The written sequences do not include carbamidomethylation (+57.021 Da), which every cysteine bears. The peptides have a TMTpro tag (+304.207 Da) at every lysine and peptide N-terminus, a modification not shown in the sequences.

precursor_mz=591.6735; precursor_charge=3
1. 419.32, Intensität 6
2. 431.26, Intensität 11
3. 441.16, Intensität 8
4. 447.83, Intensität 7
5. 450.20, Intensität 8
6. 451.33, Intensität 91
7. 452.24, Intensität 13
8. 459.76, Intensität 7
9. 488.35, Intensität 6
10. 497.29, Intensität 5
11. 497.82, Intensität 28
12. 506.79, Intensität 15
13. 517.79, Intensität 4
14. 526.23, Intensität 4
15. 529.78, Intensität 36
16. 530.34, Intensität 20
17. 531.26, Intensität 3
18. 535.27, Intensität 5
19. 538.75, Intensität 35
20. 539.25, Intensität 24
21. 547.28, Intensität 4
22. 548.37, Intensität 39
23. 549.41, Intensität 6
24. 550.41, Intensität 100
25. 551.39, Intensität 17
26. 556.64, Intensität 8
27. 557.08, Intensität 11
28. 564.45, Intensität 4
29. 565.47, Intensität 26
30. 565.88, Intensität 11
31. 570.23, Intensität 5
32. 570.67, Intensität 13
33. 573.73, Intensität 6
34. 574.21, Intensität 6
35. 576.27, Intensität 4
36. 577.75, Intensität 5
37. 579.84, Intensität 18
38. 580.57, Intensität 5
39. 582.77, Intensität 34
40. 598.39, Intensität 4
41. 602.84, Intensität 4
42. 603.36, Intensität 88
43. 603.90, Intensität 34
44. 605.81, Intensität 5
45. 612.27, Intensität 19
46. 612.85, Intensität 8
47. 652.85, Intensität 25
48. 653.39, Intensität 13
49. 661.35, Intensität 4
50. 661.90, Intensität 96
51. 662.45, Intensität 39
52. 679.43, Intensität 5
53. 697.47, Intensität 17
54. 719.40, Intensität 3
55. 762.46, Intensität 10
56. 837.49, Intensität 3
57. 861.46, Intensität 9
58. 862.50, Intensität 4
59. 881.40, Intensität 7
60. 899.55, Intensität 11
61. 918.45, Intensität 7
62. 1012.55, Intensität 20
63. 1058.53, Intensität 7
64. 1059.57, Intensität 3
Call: AAADEVGGTFVK (99%)
Theoretical neutral mass: 1771.9965 Da; Mass error: +1.2 ppm; Backbone bonds with an ion: 8 of 11; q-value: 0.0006; Source protein: Short-chain dehydrogenase/reductase in hypothetical Actinobacterial gene cluster (KY5_1406c, A0A291Q4N2); Location: 50-61; Protein's organism: Streptomyces formicae; Measured neutral mass: 1771.999 Da; Order not shown by the fragments: A1-D4
Identified fragments:
1. 419.32, Intensität 6 <a2>
2. 431.26, Intensität 11 <b6(2+)>
3. 441.16, Intensität 8 <?>
4. 447.83, Intensität 7 <?>
5. 450.20, Intensität 8 <?>
6. 451.33, Intensität 91 <y1>
7. 452.24, Intensität 13 <y1 M+1>
8. 459.76, Intensität 7 <b7(2+)>
9. 488.35, Intensität 6 <b8(2+)>
10. 497.29, Intensität 5 <?>
11. 497.82, Intensität 28 <?>
12. 506.79, Intensität 15 <y7(2+)>
13. 517.79, Intensität 4 <?>
14. 526.23, Intensität 4 <?>
15. 529.78, Intensität 36 <b9-18(2+)>
16. 530.34, Intensität 20 <?>
17. 531.26, Intensität 3 <?>
18. 535.27, Intensität 5 <?>
19. 538.75, Intensität 35 <b9(2+)>
20. 539.25, Intensität 24 <?>
21. 547.28, Intensität 4 <?>
22. 548.37, Intensität 39 <?>
23. 549.41, Intensität 6 <?>
24. 550.41, Intensität 100 <y2>
25. 551.39, Intensität 17 <y2 M+1>
26. 556.64, Intensität 8 <?>
27. 557.08, Intensität 11 <?>
28. 564.45, Intensität 4 <?>
29. 565.47, Intensität 26 <?>
30. 565.88, Intensität 11 <?>
31. 570.23, Intensität 5 <?>
32. 570.67, Intensität 13 <y8(2+)>
33. 573.73, Intensität 6 <?>
34. 574.21, Intensität 6 <?>
35. 576.27, Intensität 4 <?>
36. 577.75, Intensität 5 <?>
37. 579.84, Intensität 18 <?>
38. 580.57, Intensität 5 <?>
39. 582.77, Intensität 34 <?>
40. 598.39, Intensität 4 <?>
41. 602.84, Intensität 4 <?>
42. 603.36, Intensität 88 <b10-18(2+)>
43. 603.90, Intensität 34 <?>
44. 605.81, Intensität 5 <?>
45. 612.27, Intensität 19 <b10(2+)>
46. 612.85, Intensität 8 <?>
47. 652.85, Intensität 25 <b11-18(2+)>
48. 653.39, Intensität 13 <?>
49. 661.35, Intensität 4 <?>
50. 661.90, Intensität 96 <b11(2+)>
51. 662.45, Intensität 39 <?>
52. 679.43, Intensität 5 <y3-18>
53. 697.47, Intensität 17 <y3>
54. 719.40, Intensität 3 <?>
55. 762.46, Intensität 10 <b5>
56. 837.49, Intensität 3 <y5-18>
57. 861.46, Intensität 9 <b6>
58. 862.50, Intensität 4 <b6 M+1>
59. 881.40, Intensität 7 <?>
60. 899.55, Intensität 11 <?>
61. 918.45, Intensität 7 <b7>
62. 1012.55, Intensität 20 <?>
63. 1058.53, Intensität 7 <b9-18>
64. 1059.57, Intensität 3 <b9-18 M+1>

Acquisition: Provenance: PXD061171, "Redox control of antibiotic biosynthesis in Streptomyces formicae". Biological source: Streptomyces formicae. Experimental condition: material: whole-cell biomass; medium: SFM agar; time: 5 days growth. Digestion of the proteins employed trypsin. MS instrument: Orbitrap Eclipse | fragmentation: CID. Low-resolution MS/MS; allow 0.5 m/z on fragment masses.